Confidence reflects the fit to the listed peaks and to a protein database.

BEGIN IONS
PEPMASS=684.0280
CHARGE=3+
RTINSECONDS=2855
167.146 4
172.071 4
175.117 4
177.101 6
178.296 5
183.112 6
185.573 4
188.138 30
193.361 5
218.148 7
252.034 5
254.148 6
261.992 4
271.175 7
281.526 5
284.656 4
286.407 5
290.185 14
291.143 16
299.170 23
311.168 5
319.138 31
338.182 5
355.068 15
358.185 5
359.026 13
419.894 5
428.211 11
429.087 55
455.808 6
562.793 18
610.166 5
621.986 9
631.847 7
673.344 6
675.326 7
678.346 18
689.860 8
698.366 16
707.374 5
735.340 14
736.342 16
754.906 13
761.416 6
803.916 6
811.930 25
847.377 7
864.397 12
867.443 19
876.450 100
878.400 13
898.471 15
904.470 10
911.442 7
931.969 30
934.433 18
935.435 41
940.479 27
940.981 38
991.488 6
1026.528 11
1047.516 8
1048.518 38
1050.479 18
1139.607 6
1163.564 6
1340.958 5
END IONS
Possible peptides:
1. [Carbamidomethyl]-LQENLQQLQHSTNQLAK, probability 0.80
Fragment matches:
ion	m/z
y(2)	218.148
a(2)	271.175
b(2)	299.170
b(3)	428.211
parent-NH3³⁺	678.346
y(12)-NH3²⁺	689.860
y(12)²⁺	698.366
y(13)²⁺	754.906
y(7)	761.416
y(14)²⁺	811.930
y(15)-H2O²⁺	867.443
y(15)²⁺	876.450
y(8)	898.471
y(16)-NH3²⁺	931.969
y(16)²⁺	940.479
y(16)²⁺ 13C	940.981
y(9)	1026.528
y(10)	1139.607

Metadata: The material is from Homo sapiens. The protease used was trypsin. Mass spectrometer Orbitrap Fusion Lumos, fragmentation HCD.